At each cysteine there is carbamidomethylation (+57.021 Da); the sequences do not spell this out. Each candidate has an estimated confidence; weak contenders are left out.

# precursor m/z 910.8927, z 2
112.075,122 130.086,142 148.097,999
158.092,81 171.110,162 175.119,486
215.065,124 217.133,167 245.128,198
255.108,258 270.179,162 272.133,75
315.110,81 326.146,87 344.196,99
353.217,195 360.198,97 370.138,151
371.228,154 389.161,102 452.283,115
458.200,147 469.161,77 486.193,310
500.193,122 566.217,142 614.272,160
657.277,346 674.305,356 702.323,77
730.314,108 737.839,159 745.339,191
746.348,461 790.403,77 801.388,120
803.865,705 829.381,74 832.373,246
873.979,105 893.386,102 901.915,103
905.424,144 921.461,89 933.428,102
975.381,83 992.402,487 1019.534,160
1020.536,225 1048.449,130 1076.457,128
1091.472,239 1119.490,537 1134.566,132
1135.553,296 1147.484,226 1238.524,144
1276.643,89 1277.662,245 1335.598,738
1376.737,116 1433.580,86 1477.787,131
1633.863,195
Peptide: [+42.0106]-GDDRPFVCSAPGCGQR (confident, 99%)
Theoretical neutral mass: 1819.7730 Da; Share of listed intensity explained: 60%; Bond coverage: 11 of 15; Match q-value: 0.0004; Residues whose order the peaks leave open: G1-D2, P11-C13, G14-Q15
Fragment assignments:
  158.092 y(1)-NH3
  175.119 y(1)
  215.065 b(2)
  217.133 internal PF-CO
  245.128 internal PF
  272.133 internal DR
  315.110 internal PGC
  344.196 internal PFV
  360.198 y(3)
  458.200 a(4)
  469.161 b(4)-NH3
  486.193 b(4)
  500.193 internal PGCGQ
  566.217 b(5)-NH3
  657.277 y(6)-NH3
  674.305 y(6)
  702.323 a(6)
  730.314 b(6)
  737.839 y(13)-NH3++
  745.339 y(7)
  746.348 y(13)++
  801.388 a(7)
  803.865 y(14)++
  829.381 b(7)
  832.373 y(8)
  975.381 y(9)-NH3
  992.402 y(9)
  1048.449 a(9)
  1076.457 b(9)
  1091.472 y(10)
  1119.490 a(10)
  1147.484 b(10)
  1238.524 y(11)
  1335.598 y(12)

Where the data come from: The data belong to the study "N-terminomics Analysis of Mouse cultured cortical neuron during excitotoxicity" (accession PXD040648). Organism: Mus musculus. Conditions of this sample: strain: C57BL/6; material: primary cortical neurons (embryonic, 7 days in vitro); medium: neurobasal medium with B27; extract: N-terminal peptide enrichment (TAILS); fraction: fraction 1. Cleavage enzyme: trypsin. Spectra from LTQ Orbitrap, fragmentation method HCD.